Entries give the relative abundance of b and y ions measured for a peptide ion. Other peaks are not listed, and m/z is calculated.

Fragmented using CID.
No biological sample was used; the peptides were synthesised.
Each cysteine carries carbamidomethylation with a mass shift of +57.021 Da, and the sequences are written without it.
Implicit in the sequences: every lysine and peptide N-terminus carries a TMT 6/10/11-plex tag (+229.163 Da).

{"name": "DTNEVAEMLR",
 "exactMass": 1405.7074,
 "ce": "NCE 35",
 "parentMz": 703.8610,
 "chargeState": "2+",
 "Mz": [288.203, 310.165, 345.197, 419.243, 424.221, 446.245, 548.286, 560.288, 619.323, 689.330, 718.392, 788.399, 847.434, 859.436, 961.477, 988.478, 1062.525, 1119.519, 1232.603],
 "I": [5, 1, 66, 43, 2, 10, 11, 20, 23, 99, 45, 60, 16, 44, 24, 100, 54, 41, 32],
 "assignment": ["y2", "y5(2+)", "b1", "y3", "y7(2+)", "b2", "y4", "b3", "y5", "b4", "y6", "b5", "y7", "b6", "y8", "b7", "y9", "b8", "b9"]}

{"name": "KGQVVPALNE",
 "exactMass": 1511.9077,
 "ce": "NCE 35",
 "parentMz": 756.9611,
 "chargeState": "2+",
 "Mz": [262.103, 375.187, 485.826, 534.352, 543.277, 569.871, 587.428, 626.413, 642.346, 644.450, 683.435, 772.508, 871.577, 926.494, 970.645, 1138.735, 1251.819],
 "I": [2, 2, 50, 4, 37, 34, 4, 38, 5, 1, 44, 5, 23, 1, 100, 4, 4],
 "assignment": ["y2", "y3", "b5(2+)", "b6(2+)", "y5", "b7(2+)", "b1", "b8(2+)", "y6", "b2", "b9(2+)", "b3", "b4", "y9", "b5", "b7", "b8"]}

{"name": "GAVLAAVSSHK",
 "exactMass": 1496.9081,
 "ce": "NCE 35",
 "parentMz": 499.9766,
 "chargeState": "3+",
 "Mz": [257.171, 300.687, 344.203, 376.276, 393.737, 429.256, 457.297, 464.774, 513.335, 561.827, 570.381, 600.367, 606.369, 641.418, 687.399, 712.456, 786.467, 811.524, 898.556],
 "I": [8, 5, 10, 17, 7, 2, 3, 100, 12, 4, 9, 8, 8, 11, 13, 16, 2, 5, 2],
 "assignment": ["y2(2+)", "y3(2+)", "y4(2+)", "y1", "y5(2+)", "y6(2+)", "b3", "y7(2+)", "y2", "b10(2+)", "b4", "y3", "y10(2+)", "b5", "y4", "b6", "y5", "b7", "b8"]}

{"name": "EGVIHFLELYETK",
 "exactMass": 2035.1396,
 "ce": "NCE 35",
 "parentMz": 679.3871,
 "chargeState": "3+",
 "Mz": [376.276, 383.226, 456.761, 477.323, 513.303, 515.303, 577.824, 606.366, 628.387, 634.366, 636.358, 704.887, 715.898, 765.446, 769.429, 780.419, 830.943, 882.513, 912.514, 1011.556, 1025.598, 1124.640, 1154.641, 1271.708],
 "I": [19, 15, 25, 36, 19, 2, 97, 39, 9, 100, 1, 1, 36, 7, 50, 60, 24, 18, 2, 12, 1, 5, 2, 2],
 "assignment": ["y1", "b5(2+)", "b6(2+)", "y2", "b7(2+)", "b3", "b8(2+)", "y3", "b4", "b9(2+)", "y8(2+)", "y9(2+)", "b10(2+)", "b5", "y4", "b11(2+)", "b12(2+)", "y5", "b6", "y6", "b7", "y7", "b8", "y8"]}

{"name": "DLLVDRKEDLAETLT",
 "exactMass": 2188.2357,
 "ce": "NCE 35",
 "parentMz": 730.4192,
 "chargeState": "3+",
 "Mz": [345.197, 458.281, 471.285, 571.365, 647.361, 670.434, 702.898, 714.435, 771.948, 785.461, 809.946, 828.490, 864.009, 866.488, 923.030, 928.530, 979.054],
 "I": [10, 5, 3, 10, 100, 6, 34, 8, 73, 32, 2, 6, 6, 3, 18, 29, 19],
 "assignment": ["b1", "b2", "b6(2+)", "b3", "y6", "b4", "y10(2+)", "b8(2+)", "b9(2+)", "b5", "y12(2+)", "b10(2+)", "b11(2+)", "y13(2+)", "y14(2+)", "b12(2+)", "b13(2+)"]}

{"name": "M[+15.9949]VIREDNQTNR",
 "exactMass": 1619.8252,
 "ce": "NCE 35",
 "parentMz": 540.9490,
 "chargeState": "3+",
 "Mz": [175.119, 289.162, 373.233, 377.206, 390.210, 437.755, 438.694, 476.274, 495.268, 516.745, 518.268, 552.289, 573.286, 589.358, 616.319, 622.821, 632.311, 666.843, 723.864, 747.338, 876.381],
 "I": [12, 5, 8, 5, 10, 5, 3, 17, 83, 7, 12, 8, 7, 7, 15, 12, 100, 14, 42, 10, 8],
 "assignment": ["y1", "y2", "b4(2+)", "b1", "y3", "b5(2+)", "y7(2+)", "b2", "b6(2+)", "y8(2+)", "y4", "b7(2+)", "y9(2+)", "b3", "b8(2+)", "y10(2+)", "y5", "b9(2+)", "b10(2+)", "y6", "y7"]}

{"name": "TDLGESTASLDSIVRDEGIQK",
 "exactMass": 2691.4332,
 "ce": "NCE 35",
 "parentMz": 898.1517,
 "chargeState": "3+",
 "Mz": [331.218, 376.276, 402.245, 446.245, 504.334, 537.809, 559.329, 587.343, 616.350, 617.418, 643.885, 674.440, 687.401, 745.393, 801.457, 803.482, 832.425, 844.973, 880.491, 887.973, 918.509, 931.015, 933.473, 945.486, 974.531, 1004.510, 1010.008, 1038.518, 1067.563, 1074.610, 1091.542, 1095.060, 1124.105, 1159.090, 1173.679, 1181.619, 1204.626, 1319.653, 1373.795, 1406.685, 1488.822, 1618.837],
 "I": [3, 9, 2, 21, 7, 2, 7, 2, 3, 3, 2, 17, 100, 13, 3, 16, 7, 8, 10, 5, 7, 3, 3, 16, 13, 5, 15, 6, 18, 2, 3, 5, 20, 10, 3, 7, 2, 26, 2, 1, 1, 1],
 "assignment": ["b1", "y1", "y5(2+)", "b2", "y2", "y7(2+)", "b3", "y8(2+)", "b4", "y3", "y9(2+)", "y4", "y10(2+)", "b5", "y12(2+)", "y5", "b6", "y13(2+)", "y14(2+)", "b15(2+)", "y6", "y15(2+)", "b7", "b16(2+)", "y16(2+)", "b8", "b17(2+)", "b18(2+)", "y18(2+)", "y7", "b9", "b19(2+)", "y19(2+)", "b20(2+)", "y8", "y20(2+)", "b10", "b11", "y10", "b12", "y11", "b14"]}

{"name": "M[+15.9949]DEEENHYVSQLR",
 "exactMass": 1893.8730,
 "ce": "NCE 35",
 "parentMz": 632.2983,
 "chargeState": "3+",
 "Mz": [451.746, 492.233, 503.294, 508.767, 565.735, 573.289, 602.362, 621.275, 647.266, 696.801, 702.331, 750.318, 765.425, 804.346, 860.888, 879.360, 902.484, 993.403],
 "I": [31, 19, 38, 31, 50, 12, 100, 50, 25, 19, 19, 12, 75, 6, 12, 12, 6, 25],
 "assignment": ["y7(2+)", "b2", "y4", "y8(2+)", "b7(2+)", "y9(2+)", "y5", "b3", "b8(2+)", "b9(2+)", "y11(2+)", "b4", "y6", "b11(2+)", "b12(2+)", "b5", "y7", "b6"]}

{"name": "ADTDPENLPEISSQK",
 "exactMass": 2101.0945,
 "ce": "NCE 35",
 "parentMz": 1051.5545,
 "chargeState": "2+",
 "Mz": [301.207, 376.276, 416.234, 504.334, 517.282, 591.366, 632.309, 678.398, 791.482, 858.404, 920.525, 972.447, 1017.578, 1085.531, 1130.662, 1244.705, 1311.627, 1424.711, 1470.800, 1511.743, 1585.827, 1686.875, 1726.833, 1801.902],
 "I": [1, 3, 15, 2, 5, 5, 100, 13, 9, 7, 2, 14, 50, 22, 8, 9, 5, 5, 78, 1, 2, 5, 1, 1],
 "assignment": ["b1", "y1", "b2", "y2", "b3", "y3", "b4", "y4", "y5", "b6", "y6", "b7", "y7", "b8", "y8", "y9", "b10", "b11", "y11", "b12", "y12", "y13", "b14", "y14"]}

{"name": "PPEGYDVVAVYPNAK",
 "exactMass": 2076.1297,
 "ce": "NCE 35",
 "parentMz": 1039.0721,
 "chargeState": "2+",
 "Mz": [376.276, 447.313, 545.827, 553.318, 561.356, 610.340, 652.874, 658.409, 773.403, 821.472, 875.964, 888.430, 920.540, 987.498, 991.577, 1086.567, 1090.646, 1157.604, 1189.714, 1256.672, 1304.741, 1419.736, 1467.804, 1516.788, 1524.826, 1630.831, 1701.869, 1750.921],
 "I": [18, 13, 3, 15, 7, 5, 2, 100, 9, 77, 1, 93, 23, 29, 33, 37, 18, 47, 40, 72, 8, 64, 4, 1, 12, 5, 7, 11],
 "assignment": ["y1", "y2", "y8(2+)", "b3", "y3", "b4", "y10(2+)", "y4", "b5", "y5", "y14(2+)", "b6", "y6", "b7", "y7", "b8", "y8", "b9", "y9", "b10", "y10", "b11", "y11", "b12", "y12", "b13", "b14", "y14"]}

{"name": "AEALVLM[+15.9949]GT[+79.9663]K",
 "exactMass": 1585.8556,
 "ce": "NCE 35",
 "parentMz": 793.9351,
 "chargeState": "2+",
 "Mz": [301.207, 376.276, 430.250, 501.287, 614.371, 713.440, 761.347, 826.524, 874.431, 973.559, 1086.583, 1157.620, 1211.594],
 "I": [1, 34, 5, 4, 8, 47, 100, 7, 4, 5, 1, 2, 2],
 "assignment": ["b1", "y1", "b2", "b3", "b4", "b5", "y4", "b6", "y5", "b7", "y7", "y8", "b9"]}

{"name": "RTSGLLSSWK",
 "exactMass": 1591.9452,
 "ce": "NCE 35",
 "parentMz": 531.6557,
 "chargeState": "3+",
 "Mz": [244.163, 281.681, 287.679, 316.190, 325.197, 368.713, 372.732, 376.276, 386.271, 425.255, 429.274, 472.790, 481.797, 487.319, 510.308, 516.306, 553.824, 562.355, 574.351, 609.346, 631.372, 649.387, 736.419, 744.457, 849.503, 857.541, 944.573, 962.587, 1031.605, 1106.641],
 "I": [1, 13, 3, 12, 5, 1, 31, 100, 3, 1, 60, 77, 5, 16, 27, 70, 3, 71, 3, 18, 8, 62, 68, 22, 6, 18, 6, 3, 6, 4],
 "assignment": ["b2(2+)", "y2(2+)", "b3(2+)", "b4(2+)", "y3(2+)", "y4(2+)", "b5(2+)", "y1", "b1", "y5(2+)", "b6(2+)", "b7(2+)", "y6(2+)", "b2", "y7(2+)", "b8(2+)", "y8(2+)", "y2", "b3", "b9(2+)", "b4", "y3", "y4", "b5", "y5", "b6", "b7", "y6", "b8", "y8"]}